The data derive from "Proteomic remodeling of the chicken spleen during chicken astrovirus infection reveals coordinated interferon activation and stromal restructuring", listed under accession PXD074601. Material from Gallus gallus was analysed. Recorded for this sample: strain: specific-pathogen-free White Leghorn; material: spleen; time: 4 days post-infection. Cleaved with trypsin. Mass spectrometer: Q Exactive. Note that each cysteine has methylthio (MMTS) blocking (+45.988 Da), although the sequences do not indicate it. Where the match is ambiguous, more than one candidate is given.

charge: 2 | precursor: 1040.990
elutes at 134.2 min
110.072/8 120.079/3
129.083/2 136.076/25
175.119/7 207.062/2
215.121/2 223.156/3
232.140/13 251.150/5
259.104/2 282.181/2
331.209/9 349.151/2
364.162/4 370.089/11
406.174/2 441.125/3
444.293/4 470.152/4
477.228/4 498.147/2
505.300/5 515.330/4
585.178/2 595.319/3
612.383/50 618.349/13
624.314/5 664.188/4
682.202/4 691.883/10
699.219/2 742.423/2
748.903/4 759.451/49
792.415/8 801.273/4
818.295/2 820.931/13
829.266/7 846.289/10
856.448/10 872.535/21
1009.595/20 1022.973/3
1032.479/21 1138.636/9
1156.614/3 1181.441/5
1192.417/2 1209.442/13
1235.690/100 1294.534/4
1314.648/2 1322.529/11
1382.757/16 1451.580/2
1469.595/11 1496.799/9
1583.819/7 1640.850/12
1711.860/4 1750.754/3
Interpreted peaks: Imm-H (110.072) | Imm-F (120.079) | Imm-Y (136.076) | y1 (175.119) | int. HI-28 (223.156) | y2 (232.140) | int. HI (251.150) | int. GSN (259.104) | int. PAL (282.181) | y3 (331.209) | int. SNF (349.151) | int. PEH (364.162) | b3 (370.089) | int. GSNF (406.174) | b4 (441.125) | y4 (444.293) | a5 (470.152) | b5 (498.147) | y9(2+) (505.300) | y5 (515.330) | b6 (585.178) | y6 (612.383) | y11(2+) (618.349) | int. PEHIF (624.314) | b7-17 (682.202) | y12(2+) (691.883) | b7 (699.219) | y7-17 (742.423) | y13(2+) (748.903) | y7 (759.451) | y14(2+) (792.415) | a8 (818.295) | y15(2+) (820.931) | b8-17 (829.266) | b8 (846.289) | y16(2+) (856.448) | y8 (872.535) | y9 (1009.595) | prec-17(2+) (1032.479) | y10 (1138.636) | a11 (1181.441) | b11-17 (1192.417) | b11 (1209.442) | y11 (1235.690) | a12 (1294.534) | b12 (1322.529) | y12 (1382.757) | b13-18 (1451.580) | b13 (1469.595) | y13 (1496.799) | y14 (1583.819) | y15 (1640.850)
Ranked matches:
* CGYAGSNFPEHIFPALVGR [0.99]
Mods: only the fixed ones; Molecular formula: C94H137N25O25S2; Matched intensity: 94%; Backbone bonds with an ion: 16 of 18; Neutral mass: 2079.965 Da